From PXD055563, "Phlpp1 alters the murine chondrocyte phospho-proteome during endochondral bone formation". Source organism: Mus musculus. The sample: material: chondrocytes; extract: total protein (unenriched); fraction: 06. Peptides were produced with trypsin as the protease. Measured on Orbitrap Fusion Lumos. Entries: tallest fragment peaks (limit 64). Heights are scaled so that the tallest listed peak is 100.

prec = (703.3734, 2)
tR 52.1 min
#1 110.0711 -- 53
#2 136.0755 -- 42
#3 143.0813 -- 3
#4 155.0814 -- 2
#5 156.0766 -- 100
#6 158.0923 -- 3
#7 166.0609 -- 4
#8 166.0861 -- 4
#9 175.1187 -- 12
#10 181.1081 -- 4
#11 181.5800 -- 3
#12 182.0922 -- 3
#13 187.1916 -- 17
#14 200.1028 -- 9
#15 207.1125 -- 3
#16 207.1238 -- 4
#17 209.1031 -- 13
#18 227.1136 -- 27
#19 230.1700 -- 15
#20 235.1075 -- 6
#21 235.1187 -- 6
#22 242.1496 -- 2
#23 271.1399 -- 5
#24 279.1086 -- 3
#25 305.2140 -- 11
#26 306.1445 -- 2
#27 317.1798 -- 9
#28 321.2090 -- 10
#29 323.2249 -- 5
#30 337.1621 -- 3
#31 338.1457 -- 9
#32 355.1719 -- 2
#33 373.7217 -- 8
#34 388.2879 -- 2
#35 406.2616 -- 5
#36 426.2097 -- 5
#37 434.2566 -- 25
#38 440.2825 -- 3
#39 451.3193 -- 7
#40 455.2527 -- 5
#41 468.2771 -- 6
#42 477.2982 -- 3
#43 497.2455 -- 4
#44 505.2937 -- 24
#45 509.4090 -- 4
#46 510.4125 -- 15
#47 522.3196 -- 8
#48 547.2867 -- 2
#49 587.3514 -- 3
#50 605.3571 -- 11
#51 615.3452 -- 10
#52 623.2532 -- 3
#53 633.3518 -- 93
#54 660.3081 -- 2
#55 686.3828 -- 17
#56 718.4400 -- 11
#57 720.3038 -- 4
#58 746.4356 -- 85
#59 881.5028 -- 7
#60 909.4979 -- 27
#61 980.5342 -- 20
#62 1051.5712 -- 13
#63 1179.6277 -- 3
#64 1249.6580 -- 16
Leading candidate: [TMTpro]-EAQLYAAQAH
Confidence: 0.99
Other possibilities: -
Modifications: a TMTpro tag on the N-terminus | Calculated monoisotopic mass: 1404.7322 Da | Precursor mass error: +0.0 ppm | Share of listed intensity explained: 76% | Bonds covered: 9 of 9 | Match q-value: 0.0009 | Order not fixed by the main ion series: none
Labelled peaks:
immonium H	110.0711
immonium Y	136.0755
int. AA	143.0813
y1	156.0766
int. AQ	200.1028
int. YA-CO	207.1125
y2-H2O	209.1031
y2	227.1136
int. YA	235.1075
int. QL	242.1496
int. AAQ	271.1399
intact tag	305.2140
int. YAA	306.1445
y3-H2O	337.1621
y3-NH3	338.1457
y3	355.1719
a1	406.2616
y4	426.2097
b1	434.2566
a2	477.2982
y5	497.2455
b2	505.2937
a3	605.3571
b3-H2O	615.3452
b3	633.3518
y6	660.3081
a4	718.4400
b4	746.4356
a5	881.5028
b5	909.4979
b6	980.5342
b7	1051.5712
b8	1179.6277